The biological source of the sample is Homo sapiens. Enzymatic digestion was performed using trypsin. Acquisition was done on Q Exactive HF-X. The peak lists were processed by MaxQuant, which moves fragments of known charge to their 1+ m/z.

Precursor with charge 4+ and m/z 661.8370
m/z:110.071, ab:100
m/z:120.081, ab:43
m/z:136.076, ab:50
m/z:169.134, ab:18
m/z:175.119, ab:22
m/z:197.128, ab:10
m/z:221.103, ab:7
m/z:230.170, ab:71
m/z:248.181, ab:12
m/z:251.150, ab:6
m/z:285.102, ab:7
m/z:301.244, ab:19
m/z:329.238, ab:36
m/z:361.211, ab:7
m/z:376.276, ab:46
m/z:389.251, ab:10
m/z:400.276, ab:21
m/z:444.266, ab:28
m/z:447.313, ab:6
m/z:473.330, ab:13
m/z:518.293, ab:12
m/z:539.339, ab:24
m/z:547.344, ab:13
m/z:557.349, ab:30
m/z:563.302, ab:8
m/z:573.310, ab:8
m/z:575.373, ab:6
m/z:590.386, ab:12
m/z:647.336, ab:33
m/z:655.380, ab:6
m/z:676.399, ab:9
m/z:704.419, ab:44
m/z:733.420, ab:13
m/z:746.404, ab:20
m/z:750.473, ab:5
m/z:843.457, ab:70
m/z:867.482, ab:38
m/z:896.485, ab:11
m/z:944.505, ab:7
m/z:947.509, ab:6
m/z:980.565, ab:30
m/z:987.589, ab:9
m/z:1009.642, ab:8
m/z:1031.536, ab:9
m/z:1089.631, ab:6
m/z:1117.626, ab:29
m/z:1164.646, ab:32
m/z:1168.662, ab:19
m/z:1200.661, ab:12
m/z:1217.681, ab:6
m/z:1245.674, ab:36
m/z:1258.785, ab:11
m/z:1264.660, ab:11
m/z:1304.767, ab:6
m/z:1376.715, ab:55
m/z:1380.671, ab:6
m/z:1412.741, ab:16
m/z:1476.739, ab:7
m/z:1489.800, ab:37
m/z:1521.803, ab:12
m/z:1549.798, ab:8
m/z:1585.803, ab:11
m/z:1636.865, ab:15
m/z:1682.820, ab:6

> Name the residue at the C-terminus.
Arginine (R)

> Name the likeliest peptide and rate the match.
[TMT6plex]-VDLFYLHM[Oxidation]PDHSTPVEETLR
Assignment confidence: high

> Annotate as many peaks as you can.
immonium H at 110.07, tag ion at 230.17, y(7) at 843.46, immonium Y at 136.08, b(4) at 704.42, immonium F at 120.08, b(5) at 867.48, b(1) at 329.24, y(5) at 647.34, b(6) at 980.57, b(3) at 557.35, b(7) at 1117.63, b(2) at 444.27, b(3)-H2O at 539.34, y(1) at 175.12, y(6) at 746.40, a(1) at 301.24, int(PV-CO) at 169.13, b(10)-CH4SO at 1412.74, y(4) at 518.29, b(8)-CH4SO at 1200.66, b(8) at 1264.66, y(3) at 389.25, int(PV) at 197.13, y(9) at 1031.54, b(11)-CH4SO at 1549.80, b(10) at 1476.74, y(8) at 944.51, int(HM[Oxidation]) at 285.10, y(12) at 1380.67, b(12)-H2O at 1682.82, int(LH) at 251.15, a(7) at 1089.63

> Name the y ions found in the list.
y1, y3, y4, y5, y6, y7, y8, y9 and y12.

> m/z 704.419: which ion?
m/z 704.419 is labelled b(4), which refers to the first 4 residues (VDLF), charge 1+.